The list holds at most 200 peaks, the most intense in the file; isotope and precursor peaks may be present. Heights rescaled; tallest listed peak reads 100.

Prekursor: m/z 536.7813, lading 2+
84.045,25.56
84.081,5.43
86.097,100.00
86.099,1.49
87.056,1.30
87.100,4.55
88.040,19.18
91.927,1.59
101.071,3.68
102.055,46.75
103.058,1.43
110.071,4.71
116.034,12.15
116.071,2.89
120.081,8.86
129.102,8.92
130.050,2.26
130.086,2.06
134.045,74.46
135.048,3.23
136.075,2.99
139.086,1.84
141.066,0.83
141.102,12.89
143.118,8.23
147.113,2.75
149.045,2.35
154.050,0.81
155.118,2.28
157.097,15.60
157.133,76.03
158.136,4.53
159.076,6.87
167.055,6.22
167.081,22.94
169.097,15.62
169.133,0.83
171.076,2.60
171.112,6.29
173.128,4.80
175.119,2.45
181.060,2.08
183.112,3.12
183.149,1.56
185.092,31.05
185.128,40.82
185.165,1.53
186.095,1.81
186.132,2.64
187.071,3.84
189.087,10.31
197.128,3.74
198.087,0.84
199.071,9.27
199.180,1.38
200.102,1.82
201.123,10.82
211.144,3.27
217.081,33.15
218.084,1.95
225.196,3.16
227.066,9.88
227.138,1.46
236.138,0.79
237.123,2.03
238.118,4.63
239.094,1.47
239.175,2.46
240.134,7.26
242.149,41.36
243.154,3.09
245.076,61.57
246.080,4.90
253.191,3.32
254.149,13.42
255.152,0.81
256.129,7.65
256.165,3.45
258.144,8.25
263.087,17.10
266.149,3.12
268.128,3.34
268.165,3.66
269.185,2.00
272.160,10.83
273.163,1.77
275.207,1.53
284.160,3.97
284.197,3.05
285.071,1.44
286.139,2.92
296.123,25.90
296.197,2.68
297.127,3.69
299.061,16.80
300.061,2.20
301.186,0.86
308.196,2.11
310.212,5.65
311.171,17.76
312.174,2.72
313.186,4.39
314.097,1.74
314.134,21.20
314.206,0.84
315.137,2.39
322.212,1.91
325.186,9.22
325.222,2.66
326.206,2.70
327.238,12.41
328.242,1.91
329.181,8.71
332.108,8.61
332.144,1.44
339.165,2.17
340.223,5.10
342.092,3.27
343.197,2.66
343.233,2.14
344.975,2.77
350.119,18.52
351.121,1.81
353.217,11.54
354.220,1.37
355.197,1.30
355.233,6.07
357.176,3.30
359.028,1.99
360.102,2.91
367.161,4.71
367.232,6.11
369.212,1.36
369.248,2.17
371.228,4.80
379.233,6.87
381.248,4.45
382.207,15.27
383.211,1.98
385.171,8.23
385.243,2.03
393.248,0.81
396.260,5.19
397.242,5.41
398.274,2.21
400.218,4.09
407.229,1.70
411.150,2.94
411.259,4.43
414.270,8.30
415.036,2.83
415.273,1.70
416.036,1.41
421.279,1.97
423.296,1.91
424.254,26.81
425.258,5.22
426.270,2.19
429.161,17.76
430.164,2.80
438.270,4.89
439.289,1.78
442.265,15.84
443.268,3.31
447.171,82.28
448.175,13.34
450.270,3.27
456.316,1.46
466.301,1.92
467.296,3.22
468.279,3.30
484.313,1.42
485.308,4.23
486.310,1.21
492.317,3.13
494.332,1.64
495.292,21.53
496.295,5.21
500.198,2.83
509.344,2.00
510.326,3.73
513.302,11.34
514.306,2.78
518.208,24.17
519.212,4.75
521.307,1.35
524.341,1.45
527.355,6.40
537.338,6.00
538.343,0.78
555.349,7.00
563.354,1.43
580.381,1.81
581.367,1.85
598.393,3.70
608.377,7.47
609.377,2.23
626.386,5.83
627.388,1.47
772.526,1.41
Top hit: ALGLSLAPSED [99%]
Formula: C46H77N11O18
Theoretical neutral mass: 1071.5448 Da
Precursor error: +3.0 ppm
Explained intensity: 72%
Cleavages seen: 9 of 10
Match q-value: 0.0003
Neutral mass: 1071.548 Da
Matched peaks: 86.097 imm L/I, 447.171 y4, 157.133 a2, 134.045 y1, 245.076 y2-18, 102.055 imm E, 242.149 b3, 185.128 b2, 217.081 internal SE, 185.092 internal PS, 424.254 b5-18, 296.123 internal PSE-18, 84.045 imm E-18, 518.208 y5, 167.081 internal PS-18, 314.134 internal PSE, 88.040 imm D, 350.119 y3, 429.161 y4-18, 263.087 y2, 442.265 b5, 169.097 internal AP, 157.097 internal PS-28, 254.149 internal SLA-18, 448.175 y4 isotope, 141.102 internal AP-28, 327.238 a4, 116.034 y1-18, 272.160 internal SLA, 201.123 internal LS, 189.087 internal SE-28, 199.071 internal SE-18, 332.108 y3-18, 414.270 a5, 258.144 internal GLS, 143.118 internal LG-28, 385.171 internal APSE, 256.129 internal APS, 608.377 b7-18, 240.134 internal GLS-18, 555.349 b6, 527.355 a6, 171.112 internal LG, 355.233 b4, 626.386 b7, 425.258 b5-18 isotope, 246.080 y2-18 isotope, 173.128 internal LS-28, 371.228 internal LGLS, 519.212 y5 isotope, 238.118 internal APS-18, 87.100 imm L/I isotope, 158.136 a2 isotope, 598.393 a7, 297.127 internal PSE-18 isotope, 443.268 b5 isotope, 135.048 y1 isotope, 183.112 internal LS-18, 243.154 b3 isotope, 284.197 internal LGL, 500.198 y5-18, 430.164 y4-18 isotope, 296.197 internal LSL-18, 186.132 b2 isotope, 315.137 internal PSE isotope, 609.377 b7-18 isotope, 385.243 internal LSLA, 218.084 internal SE isotope, 328.242 a4 isotope, 351.121 y3 isotope, 186.095 internal PS isotope, 273.163 internal SLA isotope, 415.273 a5 isotope, 627.388 b7 isotope, 103.058 imm E isotope, 369.212 internal SLAP, 314.206 internal LSL, 255.152 internal SLA-18 isotope

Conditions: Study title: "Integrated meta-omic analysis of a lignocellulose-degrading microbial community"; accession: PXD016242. Experimental condition: organism: SEM1b microbial consortium (Ruminiclostridium thermocellum, Coprothermobacter proteolyticus, Methanothermobacter thermautotrophicus and others); material: cells from culture; medium: spruce cellulose medium; time: 13 h. For digestion, trypsin was used. Spectra were recorded on Q Exactive using HCD fragmentation.